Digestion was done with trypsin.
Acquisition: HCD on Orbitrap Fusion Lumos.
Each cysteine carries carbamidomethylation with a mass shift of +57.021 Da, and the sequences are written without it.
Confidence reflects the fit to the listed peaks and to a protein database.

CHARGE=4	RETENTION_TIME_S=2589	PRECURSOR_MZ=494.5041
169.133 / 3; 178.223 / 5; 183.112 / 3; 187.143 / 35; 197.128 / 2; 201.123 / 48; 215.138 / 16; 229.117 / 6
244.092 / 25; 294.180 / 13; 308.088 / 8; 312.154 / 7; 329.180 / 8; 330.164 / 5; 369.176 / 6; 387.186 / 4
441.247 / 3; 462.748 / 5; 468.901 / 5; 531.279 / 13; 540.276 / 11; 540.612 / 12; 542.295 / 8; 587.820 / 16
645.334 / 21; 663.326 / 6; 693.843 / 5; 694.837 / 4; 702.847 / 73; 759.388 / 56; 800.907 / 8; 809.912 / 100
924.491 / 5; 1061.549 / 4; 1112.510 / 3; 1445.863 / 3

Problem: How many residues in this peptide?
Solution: 17 residues.

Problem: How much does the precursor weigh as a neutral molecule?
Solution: By the relation M = (m/z − 1.00728) × 4, M is 1973.987 Da.

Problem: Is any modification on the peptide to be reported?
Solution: No, nothing to report.

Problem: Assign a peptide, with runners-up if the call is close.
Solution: AGDITLDDLHRPETFFK [0.99]

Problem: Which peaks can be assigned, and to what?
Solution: {"187.143": "internal-IT-CO", "197.128": "internal-IT-H2O", "201.123": "internal-DI-CO", "215.138": "internal-IT", "229.117": "internal-DI", "244.092": "b3", "294.180": "y2", "312.154": "internal-DIT-H2O", "330.164": "internal-DIT", "387.186": "internal-GDIT", "441.247": "y3", "462.748": "y7^2", "468.901": "y11^3", "531.279": "y8^2", "540.276": "y13^3", "540.612": "y13^3 M+1", "542.295": "y4", "587.820": "y9^2", "645.334": "y10^2", "693.843": "y11-H2O^2", "702.847": "y11^2", "759.388": "y12^2", "800.907": "y13-H2O^2", "809.912": "y13^2", "924.491": "y7", "1061.549": "y8"}

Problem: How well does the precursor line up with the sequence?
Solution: Expected m/z 494.5034; deviation +1.3 ppm.

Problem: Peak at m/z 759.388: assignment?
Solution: m/z 759.388 represents y12^2, namely the last 12 residues (LDDLHRPETFFK), charge 2+.

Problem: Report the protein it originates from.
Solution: NADH ubiquinone oxidoreductase 20 kDa subunit (MSMEI_2206, I7G634), residues 180 to 196.

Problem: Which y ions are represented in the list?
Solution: y2, y3, y4, y7, y8, y9, y10, y11, y12 and y13.